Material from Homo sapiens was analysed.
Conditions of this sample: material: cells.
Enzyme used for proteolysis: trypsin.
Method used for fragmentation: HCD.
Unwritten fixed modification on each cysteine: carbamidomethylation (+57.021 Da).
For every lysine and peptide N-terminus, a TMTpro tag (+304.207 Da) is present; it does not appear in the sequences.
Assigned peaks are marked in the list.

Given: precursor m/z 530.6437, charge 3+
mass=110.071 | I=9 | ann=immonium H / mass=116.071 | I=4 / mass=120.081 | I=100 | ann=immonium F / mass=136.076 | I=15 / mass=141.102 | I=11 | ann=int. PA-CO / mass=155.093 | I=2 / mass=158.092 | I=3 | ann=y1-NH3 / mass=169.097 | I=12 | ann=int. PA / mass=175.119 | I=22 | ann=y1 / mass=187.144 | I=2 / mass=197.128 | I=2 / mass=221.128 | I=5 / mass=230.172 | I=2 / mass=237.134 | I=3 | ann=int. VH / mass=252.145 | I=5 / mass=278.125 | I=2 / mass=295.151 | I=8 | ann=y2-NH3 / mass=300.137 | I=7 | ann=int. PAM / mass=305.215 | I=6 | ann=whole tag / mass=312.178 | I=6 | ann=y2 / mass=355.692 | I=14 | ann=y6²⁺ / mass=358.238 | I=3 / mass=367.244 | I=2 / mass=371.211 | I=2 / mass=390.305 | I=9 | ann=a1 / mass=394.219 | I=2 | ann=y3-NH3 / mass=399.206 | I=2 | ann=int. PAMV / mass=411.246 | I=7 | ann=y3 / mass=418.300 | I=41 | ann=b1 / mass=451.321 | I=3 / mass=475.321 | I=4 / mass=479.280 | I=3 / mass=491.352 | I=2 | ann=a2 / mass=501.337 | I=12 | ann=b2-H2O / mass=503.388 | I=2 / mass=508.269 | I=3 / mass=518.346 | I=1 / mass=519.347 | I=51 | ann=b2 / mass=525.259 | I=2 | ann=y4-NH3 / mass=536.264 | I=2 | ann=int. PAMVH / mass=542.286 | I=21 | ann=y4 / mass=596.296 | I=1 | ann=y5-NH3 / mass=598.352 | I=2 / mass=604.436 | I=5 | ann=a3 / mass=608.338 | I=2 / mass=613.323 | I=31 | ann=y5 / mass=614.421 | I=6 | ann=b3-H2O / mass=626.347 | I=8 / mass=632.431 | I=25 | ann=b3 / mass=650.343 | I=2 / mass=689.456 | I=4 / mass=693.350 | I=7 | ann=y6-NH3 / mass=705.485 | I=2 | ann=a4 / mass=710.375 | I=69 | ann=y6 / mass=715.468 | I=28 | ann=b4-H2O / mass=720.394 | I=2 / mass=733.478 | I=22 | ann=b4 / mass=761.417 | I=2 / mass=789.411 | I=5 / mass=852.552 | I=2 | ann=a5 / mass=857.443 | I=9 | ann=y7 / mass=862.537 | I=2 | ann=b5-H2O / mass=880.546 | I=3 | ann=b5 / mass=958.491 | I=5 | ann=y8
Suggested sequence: LTITFPAMVHR, confident
Modifications: only the fixed ones; Chemical formula: C67[13C]7H121N17[15N]2O17S; Theoretical neutral mass: 1588.9084 Da; Cleavages seen: 10 of 10; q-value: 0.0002; Taxon: Homo sapiens; Stretches of unproven order: none